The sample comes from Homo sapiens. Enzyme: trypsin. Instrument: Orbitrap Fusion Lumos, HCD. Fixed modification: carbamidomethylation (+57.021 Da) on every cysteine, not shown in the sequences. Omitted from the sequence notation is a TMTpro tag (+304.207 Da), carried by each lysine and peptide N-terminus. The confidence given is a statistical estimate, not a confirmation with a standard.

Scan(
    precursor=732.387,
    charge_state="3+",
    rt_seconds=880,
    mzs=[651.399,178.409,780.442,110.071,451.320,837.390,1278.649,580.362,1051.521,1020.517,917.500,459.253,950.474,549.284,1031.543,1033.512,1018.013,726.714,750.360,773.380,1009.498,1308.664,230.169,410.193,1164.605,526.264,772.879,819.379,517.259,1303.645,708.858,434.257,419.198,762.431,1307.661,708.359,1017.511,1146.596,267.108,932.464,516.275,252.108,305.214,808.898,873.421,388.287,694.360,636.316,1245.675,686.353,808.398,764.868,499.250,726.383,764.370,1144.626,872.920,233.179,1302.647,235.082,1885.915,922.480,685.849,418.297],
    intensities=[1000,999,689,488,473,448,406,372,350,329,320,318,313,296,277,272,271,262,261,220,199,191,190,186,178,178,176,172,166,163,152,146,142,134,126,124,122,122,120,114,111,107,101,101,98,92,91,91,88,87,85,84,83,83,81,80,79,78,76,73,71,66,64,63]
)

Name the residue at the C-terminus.
Lysine (K).

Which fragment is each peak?
451.320 = y1 +K | 580.362 = y2 +E | 651.399 = y3 +A | 780.442 = y4 +E | 917.500 = y5 +H | 459.253 = y5 2+ | 1031.543 = y6 +N | 516.275 = y6 2+ | 1144.626 = y7 +L | 1245.675 = y8 +T | 434.257 = b1 +E | 549.284 = b2 +D | 636.316 = b3 +S | 750.360 = b4 +N | 837.390 = b5 +S | 950.474 = b6 +L | 1051.521 = b7 +T | 1164.605 = b8 +L | 1278.649 = b9 +N | 708.359 = b10 2+ +H | 772.879 = b11 2+ +E | 808.398 = b12 2+ +A | 872.920 = b13 2+ +E | 762.431 = y4-H2O | 819.379 = b5-H2O | 932.464 = b6-H2O | 1033.512 = b7-H2O | 1146.596 = b8-H2O | 764.370 = b11-NH3 2+ | 922.480 = a6 | 726.383 = p-H2O 3+ | 726.714 = p-NH3 3+ | 252.108 = int(NH) | 267.108 = int(HE) | 110.071 = imm(H) | 305.214 = whole tag | 708.858 = b10 2+ M+1 | 764.868 = b11-NH3 2+ M+1 | 773.380 = b11 2+ M+1 | 808.898 = b12 2+ M+1 | 873.421 = b13 2+ M+1

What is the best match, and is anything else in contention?
1. EDSNSLTLNHEAEK, 99%

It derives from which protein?
Rab9 effector protein with kelch motifs (RABEPK, Q7Z6M1), residues 312 to 325.

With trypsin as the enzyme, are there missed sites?
No, none.